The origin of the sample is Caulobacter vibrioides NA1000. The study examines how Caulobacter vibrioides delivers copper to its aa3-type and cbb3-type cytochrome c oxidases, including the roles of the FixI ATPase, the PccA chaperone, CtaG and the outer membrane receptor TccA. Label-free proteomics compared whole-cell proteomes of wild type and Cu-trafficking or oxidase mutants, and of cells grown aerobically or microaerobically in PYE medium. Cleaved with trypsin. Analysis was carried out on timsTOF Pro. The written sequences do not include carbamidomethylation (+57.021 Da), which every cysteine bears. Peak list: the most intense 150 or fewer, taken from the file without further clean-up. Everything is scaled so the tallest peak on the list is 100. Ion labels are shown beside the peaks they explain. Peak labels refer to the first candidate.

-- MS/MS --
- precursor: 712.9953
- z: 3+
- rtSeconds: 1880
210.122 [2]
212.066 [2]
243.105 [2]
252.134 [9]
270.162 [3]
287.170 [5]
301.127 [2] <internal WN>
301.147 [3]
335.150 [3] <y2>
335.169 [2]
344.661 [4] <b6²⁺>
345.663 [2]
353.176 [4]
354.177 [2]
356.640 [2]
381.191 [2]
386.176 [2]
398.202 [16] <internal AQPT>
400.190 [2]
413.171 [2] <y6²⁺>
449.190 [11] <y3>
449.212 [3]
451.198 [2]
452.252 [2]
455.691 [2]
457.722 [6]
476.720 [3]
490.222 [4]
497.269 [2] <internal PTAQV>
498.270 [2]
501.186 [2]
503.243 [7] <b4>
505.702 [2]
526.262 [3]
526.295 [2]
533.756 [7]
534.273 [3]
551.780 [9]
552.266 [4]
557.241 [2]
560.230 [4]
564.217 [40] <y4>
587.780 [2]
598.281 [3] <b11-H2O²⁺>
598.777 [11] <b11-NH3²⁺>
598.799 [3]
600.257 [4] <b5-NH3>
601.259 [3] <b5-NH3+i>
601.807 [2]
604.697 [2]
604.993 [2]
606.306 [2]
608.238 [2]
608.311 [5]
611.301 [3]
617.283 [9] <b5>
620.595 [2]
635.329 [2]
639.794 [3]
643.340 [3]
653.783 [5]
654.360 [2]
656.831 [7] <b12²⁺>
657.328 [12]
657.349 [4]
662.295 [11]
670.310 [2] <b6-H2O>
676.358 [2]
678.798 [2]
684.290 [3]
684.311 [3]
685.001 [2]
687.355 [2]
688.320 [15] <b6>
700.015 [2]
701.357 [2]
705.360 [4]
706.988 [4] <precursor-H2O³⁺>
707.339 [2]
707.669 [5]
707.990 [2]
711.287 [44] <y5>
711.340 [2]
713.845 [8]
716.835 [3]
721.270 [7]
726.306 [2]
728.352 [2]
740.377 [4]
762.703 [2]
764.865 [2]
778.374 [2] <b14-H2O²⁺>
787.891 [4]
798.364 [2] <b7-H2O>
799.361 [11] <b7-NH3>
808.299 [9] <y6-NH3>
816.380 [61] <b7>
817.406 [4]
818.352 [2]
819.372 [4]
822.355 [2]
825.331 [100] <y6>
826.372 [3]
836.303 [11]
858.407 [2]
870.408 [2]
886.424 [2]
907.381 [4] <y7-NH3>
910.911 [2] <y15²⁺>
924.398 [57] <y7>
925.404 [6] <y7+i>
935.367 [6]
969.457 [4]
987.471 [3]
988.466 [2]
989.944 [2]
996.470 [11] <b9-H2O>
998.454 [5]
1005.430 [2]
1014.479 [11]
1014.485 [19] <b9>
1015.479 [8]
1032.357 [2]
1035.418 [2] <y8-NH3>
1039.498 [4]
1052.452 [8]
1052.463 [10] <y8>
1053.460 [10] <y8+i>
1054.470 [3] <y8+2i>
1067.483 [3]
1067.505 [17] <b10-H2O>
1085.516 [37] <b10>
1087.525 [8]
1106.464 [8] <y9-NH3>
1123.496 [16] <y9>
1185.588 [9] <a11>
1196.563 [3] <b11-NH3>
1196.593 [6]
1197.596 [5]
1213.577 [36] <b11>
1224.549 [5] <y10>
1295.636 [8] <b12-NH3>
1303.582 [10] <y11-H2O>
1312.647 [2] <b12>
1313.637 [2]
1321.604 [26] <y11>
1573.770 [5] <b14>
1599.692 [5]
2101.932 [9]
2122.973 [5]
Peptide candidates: {"KMGWNAQPTAQVNFDNCR": 0.99}
Formula: C90H137N29O28S2 | Calculated monoisotopic mass: 2135.9629 Da | Precursor mass error: +0.5 ppm | Backbone bonds with an ion: 14 of 17 | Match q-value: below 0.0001 | Protein: Acyl-CoA dehydrogenase, short-chain specific (CCNA_01412, A0A0H3C6G8) | Observed mass: 2135.964 Da | Residues whose order the peaks leave open: K1-G3, C17-R18